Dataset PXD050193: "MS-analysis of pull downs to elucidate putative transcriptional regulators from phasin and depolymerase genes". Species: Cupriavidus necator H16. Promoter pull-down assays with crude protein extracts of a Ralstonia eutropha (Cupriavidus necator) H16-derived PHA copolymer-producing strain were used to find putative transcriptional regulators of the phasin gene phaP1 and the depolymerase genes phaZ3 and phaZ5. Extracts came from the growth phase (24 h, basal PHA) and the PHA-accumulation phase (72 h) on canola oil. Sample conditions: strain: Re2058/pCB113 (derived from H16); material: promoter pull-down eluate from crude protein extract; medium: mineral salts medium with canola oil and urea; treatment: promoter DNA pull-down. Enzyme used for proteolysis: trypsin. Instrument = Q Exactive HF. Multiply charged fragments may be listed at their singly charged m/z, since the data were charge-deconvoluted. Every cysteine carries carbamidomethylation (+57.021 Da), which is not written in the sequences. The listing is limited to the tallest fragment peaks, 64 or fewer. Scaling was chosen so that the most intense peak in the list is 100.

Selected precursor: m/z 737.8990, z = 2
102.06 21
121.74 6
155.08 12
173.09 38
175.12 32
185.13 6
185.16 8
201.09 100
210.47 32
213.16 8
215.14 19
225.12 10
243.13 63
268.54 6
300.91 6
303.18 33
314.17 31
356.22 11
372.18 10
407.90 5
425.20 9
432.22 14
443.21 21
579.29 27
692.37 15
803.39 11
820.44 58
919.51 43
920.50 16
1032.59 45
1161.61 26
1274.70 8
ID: AELELVQLFEQR
Match confidence: 99%
Lower-ranked matches: -
Modifications: none; Elemental formula: C66H107N17O21; Intensity explained: 88%; Cleavages seen: 10 of 11; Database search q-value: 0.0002; From protein: Phosphoenolpyruvate carboxylase (ppc, Q0K7M4); Protein positions: 676-687; Species: Cupriavidus necator
Peak labels:
102.06 21 imm E
121.74 6 unassigned
155.08 12 unassigned
173.09 38 a2
175.12 32 y1
185.13 6 unassigned
185.16 8 int(LV-CO)
201.09 100 b2
210.47 32 unassigned
213.16 8 int(LV)
215.14 19 int(EL-CO)
225.12 10 int(EL-H2O)
243.13 63 int(EL)
268.54 6 unassigned
300.91 6 unassigned
303.18 33 y2
314.17 31 b3
356.22 11 int(LEL)
372.18 10 int(ELE)
407.90 5 unassigned
425.20 9 b4-H2O
432.22 14 y3
443.21 21 b4
579.29 27 y4
692.37 15 y5
803.39 11 y6-NH3
820.44 58 y6
919.51 43 y7
920.50 16 unassigned
1032.59 45 y8
1161.61 26 y9
1274.70 8 y10